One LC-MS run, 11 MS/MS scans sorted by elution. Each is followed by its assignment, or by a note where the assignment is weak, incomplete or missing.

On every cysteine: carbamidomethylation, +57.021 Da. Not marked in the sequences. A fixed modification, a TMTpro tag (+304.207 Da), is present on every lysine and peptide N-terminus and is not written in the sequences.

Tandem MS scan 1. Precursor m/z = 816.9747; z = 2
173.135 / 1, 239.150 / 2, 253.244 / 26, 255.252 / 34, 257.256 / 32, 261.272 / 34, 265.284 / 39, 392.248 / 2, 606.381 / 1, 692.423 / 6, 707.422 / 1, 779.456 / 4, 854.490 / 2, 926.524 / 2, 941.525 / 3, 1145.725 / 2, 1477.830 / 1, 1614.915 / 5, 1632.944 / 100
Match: SLTTFSPSGK
ID confidence: probable
Peak labels: 1632.944 [prec] | 692.423 [y4] | 779.456 [y5] | 941.525 [b6] | 854.490 [b5] | 926.524 [y6] | 392.248 [b1] | 707.422 [b4] | 606.381 [b3]

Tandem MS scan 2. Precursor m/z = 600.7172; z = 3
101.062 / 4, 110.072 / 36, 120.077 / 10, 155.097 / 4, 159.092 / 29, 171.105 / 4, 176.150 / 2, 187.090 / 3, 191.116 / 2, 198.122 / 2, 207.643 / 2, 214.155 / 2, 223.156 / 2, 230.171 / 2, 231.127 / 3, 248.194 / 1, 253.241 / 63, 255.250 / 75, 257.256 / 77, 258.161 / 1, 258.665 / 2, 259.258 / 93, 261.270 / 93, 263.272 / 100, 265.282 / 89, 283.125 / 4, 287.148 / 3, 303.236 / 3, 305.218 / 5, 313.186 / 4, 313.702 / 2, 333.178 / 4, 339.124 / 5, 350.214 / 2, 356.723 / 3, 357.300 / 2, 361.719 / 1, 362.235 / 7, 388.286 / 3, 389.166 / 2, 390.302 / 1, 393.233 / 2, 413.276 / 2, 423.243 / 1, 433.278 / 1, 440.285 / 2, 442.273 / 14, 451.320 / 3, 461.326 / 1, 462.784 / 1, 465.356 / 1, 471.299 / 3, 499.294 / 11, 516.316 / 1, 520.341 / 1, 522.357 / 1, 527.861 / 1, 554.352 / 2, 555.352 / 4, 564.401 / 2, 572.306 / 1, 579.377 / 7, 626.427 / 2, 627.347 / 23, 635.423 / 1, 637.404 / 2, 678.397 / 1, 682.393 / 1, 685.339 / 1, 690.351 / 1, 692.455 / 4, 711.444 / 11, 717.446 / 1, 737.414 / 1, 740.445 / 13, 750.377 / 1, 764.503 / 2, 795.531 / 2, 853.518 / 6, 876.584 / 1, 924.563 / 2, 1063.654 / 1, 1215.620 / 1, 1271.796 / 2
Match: GHQLLALAIGAK
ID confidence: probable
Peak labels: 110.072 [imm(H)] | 627.347 [b3] | 740.445 [b4] | 499.294 [b2] | 711.444 [y11-NH3^2] | 579.377 [y3] | 362.235 [b1] | 853.518 [b5] | 692.455 [y4] | 451.320 [y1] | 471.299 [a2] | 924.563 [b6] | 361.719 [b4-H2O^2] | 522.357 [y2] | 876.584 [y6] | 462.784 [b6^2]

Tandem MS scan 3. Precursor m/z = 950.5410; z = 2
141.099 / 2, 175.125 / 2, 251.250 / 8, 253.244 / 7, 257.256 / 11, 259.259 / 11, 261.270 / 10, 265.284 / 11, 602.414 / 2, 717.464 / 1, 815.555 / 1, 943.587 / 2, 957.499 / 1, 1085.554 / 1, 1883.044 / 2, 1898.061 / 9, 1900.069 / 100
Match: AILNVGAPAAGMNAAVR
ID confidence: uncertain
Peak labels: 1900.069 [prec] | 943.587 [b7] | 602.414 [b3] | 1085.554 [y12] | 957.499 [y10]

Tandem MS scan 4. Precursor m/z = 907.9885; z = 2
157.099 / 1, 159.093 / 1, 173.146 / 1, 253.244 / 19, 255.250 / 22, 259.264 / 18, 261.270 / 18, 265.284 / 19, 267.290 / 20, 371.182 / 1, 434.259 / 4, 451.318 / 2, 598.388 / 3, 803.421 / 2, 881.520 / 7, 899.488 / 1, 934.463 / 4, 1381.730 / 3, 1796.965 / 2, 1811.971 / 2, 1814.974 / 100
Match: EPSANMPWFK
ID confidence: probable
Peak labels: 1814.974 [prec] | 881.520 [y4] | 434.259 [b1] | 934.463 [b6] | 1381.730 [y9] | 598.388 [y2] | 803.421 [b5] | 451.318 [y1] | 159.093 [imm(W)]

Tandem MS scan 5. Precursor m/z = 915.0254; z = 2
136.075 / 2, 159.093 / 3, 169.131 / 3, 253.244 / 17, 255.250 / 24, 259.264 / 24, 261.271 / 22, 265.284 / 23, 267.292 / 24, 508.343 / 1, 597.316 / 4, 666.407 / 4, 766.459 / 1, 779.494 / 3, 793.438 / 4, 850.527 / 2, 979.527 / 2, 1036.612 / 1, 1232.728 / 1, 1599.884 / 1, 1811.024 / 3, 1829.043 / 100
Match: YEPVWAIGTGK
ID confidence: probable
Peak labels: 1829.043 [prec] | 793.438 [b4] | 666.407 [y4] | 597.316 [b2] | 159.093 [imm(W)] | 779.494 [y5] | 979.527 [b5] | 850.527 [y6] | 136.075 [imm(Y)] | 508.343 [y2] | 1036.612 [y7] | 1232.728 [y9]

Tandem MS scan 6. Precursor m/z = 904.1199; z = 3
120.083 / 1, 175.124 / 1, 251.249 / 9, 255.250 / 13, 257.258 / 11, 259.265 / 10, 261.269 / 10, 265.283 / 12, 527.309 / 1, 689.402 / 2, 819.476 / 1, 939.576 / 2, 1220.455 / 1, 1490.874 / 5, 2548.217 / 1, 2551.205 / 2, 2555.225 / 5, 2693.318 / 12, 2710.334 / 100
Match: SKDNPNLLFNMCGFECR
ID confidence: probable
Peak labels: 2710.334 [prec] | 1490.874 [b8] | 689.402 [b7^2] | 939.576 [b3] | 527.309 [b4^2] | 819.476 [b9^2] | 120.083 [imm(F)] | 1220.455 [y9]

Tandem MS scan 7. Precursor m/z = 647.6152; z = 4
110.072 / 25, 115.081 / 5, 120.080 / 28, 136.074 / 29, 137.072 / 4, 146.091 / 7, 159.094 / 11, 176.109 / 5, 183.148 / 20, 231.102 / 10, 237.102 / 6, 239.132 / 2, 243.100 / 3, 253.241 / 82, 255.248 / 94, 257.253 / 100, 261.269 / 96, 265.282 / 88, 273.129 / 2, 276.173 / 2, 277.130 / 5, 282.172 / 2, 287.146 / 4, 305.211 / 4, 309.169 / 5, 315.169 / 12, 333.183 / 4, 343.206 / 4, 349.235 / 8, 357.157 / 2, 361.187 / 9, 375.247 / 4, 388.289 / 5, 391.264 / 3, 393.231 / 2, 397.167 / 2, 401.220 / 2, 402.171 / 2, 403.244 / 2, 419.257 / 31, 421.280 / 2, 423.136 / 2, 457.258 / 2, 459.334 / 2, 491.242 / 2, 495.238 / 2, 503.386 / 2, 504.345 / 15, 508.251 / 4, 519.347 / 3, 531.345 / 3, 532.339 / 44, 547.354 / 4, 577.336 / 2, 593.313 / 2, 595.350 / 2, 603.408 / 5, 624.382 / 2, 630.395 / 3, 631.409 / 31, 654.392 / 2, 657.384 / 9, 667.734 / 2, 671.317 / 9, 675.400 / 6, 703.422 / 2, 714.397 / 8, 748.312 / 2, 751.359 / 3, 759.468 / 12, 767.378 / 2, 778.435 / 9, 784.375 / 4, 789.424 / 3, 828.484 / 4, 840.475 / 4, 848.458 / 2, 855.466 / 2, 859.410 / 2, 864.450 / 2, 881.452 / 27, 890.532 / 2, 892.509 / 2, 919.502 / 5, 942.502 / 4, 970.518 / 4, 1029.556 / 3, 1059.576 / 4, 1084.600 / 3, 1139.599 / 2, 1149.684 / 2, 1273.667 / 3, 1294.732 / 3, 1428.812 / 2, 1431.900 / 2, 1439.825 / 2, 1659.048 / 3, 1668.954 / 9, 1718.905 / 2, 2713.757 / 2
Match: NLVQCIQNKPLYFADR
ID confidence: secure
Peak labels: 532.339 [b2] | 631.409 [b3] | 419.257 [b1] | 136.074 [imm(Y)] | 120.080 [imm(F)] | 881.452 [y7] | 504.345 [a2] | 759.468 [b4] | 657.384 [y8^2] | 778.435 [y10^2] | 361.187 [y3] | 671.317 [y5] | 1668.954 [y11] | 714.397 [y9^2] | 603.408 [a3] | 919.502 [b5] | 970.518 [y13-NH3^2] | 508.251 [y4] | 391.264 [a1] | 767.378 [y6-NH3]

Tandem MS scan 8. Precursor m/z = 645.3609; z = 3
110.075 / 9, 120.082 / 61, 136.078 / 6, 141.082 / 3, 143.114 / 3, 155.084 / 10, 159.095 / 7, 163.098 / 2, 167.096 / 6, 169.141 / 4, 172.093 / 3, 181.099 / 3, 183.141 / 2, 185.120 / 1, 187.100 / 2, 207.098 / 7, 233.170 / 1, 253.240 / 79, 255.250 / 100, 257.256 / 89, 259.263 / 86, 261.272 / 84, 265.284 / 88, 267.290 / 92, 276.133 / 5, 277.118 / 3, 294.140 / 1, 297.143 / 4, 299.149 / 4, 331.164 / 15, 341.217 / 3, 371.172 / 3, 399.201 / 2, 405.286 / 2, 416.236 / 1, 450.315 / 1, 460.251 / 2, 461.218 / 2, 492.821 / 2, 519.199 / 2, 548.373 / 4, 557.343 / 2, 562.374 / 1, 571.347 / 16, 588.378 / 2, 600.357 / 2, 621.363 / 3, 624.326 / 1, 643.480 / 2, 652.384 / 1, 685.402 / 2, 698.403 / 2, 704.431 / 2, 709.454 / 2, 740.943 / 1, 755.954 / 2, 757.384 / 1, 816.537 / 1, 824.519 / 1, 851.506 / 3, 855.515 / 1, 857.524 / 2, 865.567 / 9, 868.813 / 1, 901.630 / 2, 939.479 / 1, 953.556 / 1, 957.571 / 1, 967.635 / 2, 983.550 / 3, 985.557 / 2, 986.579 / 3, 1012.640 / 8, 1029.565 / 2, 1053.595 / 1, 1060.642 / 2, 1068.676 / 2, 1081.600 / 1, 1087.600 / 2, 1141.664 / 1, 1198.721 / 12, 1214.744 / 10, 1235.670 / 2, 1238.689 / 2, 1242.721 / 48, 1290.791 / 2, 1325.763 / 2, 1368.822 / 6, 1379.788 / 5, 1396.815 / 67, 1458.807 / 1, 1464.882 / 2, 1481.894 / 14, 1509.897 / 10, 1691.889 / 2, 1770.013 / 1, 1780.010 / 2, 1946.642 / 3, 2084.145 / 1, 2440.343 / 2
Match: QKFETPGIMQF
ID confidence: secure
Peak labels: 1396.815 [b7] | 120.082 [imm(F)] | 1242.721 [b5] | 571.347 [b4^2] | 1481.894 [a8] | 1509.897 [b8] | 865.567 [b2] | 1012.640 [b3] | 276.133 [y2-H2O] | 1379.788 [b7-NH3] | 277.118 [y2-NH3] | 399.201 [internal PGIM] | 405.286 [a1] | 294.140 [y2] | 1141.664 [b4]

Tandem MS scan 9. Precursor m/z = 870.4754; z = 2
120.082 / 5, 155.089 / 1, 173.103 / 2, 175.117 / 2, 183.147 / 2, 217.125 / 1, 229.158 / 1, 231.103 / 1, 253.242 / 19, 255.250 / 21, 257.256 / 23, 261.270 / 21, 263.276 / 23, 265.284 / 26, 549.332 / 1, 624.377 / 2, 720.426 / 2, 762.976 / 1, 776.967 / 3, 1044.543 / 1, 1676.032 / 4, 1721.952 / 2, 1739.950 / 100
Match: PFFGFSEPLAAPR
ID confidence: probable
Peak labels: 1739.950 [prec] | 120.082 [imm(F)] | 175.117 [y1] | 624.377 [y6] | 549.332 [b2] | 1044.543 [y10]

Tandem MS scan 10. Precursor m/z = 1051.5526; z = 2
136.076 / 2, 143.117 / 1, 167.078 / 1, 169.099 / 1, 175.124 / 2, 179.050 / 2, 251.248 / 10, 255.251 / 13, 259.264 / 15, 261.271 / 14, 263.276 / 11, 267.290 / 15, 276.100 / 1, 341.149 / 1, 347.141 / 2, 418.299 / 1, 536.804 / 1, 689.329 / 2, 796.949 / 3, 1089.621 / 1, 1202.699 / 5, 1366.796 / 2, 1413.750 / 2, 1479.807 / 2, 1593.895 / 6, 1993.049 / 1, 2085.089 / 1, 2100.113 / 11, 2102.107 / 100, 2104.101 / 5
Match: IVSNSGLNIYNLYAPC
ID confidence: probable
Peak labels: 1202.699 [b9] | 1479.807 [b11] | 136.076 [imm(Y)] | 179.050 [y1] | 347.141 [y3] | 276.100 [y2] | 1089.621 [b8] | 418.299 [b1]

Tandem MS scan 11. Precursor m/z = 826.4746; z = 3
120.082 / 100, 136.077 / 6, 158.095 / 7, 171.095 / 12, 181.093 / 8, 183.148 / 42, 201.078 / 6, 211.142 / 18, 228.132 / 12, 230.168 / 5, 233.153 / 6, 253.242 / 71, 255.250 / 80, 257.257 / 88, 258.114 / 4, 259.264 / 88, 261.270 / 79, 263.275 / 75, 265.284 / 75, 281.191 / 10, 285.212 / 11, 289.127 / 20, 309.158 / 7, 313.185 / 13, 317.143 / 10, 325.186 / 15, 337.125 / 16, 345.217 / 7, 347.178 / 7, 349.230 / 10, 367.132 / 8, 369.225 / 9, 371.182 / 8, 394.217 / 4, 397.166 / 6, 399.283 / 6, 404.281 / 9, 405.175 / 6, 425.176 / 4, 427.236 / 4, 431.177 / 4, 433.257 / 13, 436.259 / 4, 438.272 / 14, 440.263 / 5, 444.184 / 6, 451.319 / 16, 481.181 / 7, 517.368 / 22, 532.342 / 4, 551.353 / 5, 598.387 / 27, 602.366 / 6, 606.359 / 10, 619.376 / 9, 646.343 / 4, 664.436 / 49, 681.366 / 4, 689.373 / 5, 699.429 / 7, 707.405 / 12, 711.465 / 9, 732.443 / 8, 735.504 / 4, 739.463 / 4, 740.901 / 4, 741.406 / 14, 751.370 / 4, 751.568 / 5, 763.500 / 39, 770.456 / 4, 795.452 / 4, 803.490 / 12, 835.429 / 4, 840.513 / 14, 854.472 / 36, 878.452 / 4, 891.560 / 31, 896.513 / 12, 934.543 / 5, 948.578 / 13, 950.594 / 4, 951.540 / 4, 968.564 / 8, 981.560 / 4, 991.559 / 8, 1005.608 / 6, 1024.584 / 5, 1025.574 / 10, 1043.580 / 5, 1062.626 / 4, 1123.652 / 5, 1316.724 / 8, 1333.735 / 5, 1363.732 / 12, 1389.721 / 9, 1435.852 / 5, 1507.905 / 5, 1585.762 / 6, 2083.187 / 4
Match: VIFVQGGGSGQFSAVPLNLIGL
ID confidence: probable
Peak labels: 120.082 [imm(F)] | 664.436 [b3] | 763.500 [b4] | 891.560 [b5] | 517.368 [b2] | 948.578 [b6] | 404.281 [b1] | 1316.724 [b11-H2O] | 1005.608 [b7] | 739.463 [y7] | 735.504 [a4] | 1062.626 [b8]

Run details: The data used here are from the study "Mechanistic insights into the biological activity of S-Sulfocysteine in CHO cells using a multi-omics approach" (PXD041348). Sample species: Cricetulus griseus. Recorded for this sample: run type: fraction series; strain: CHO-K1 GS; material: cells; extract: tryptic peptides, high pH reversed-phase fraction; fraction: fraction 4. Peptides were generated by digestion with trypsin. Instrument = timsTOF Pro.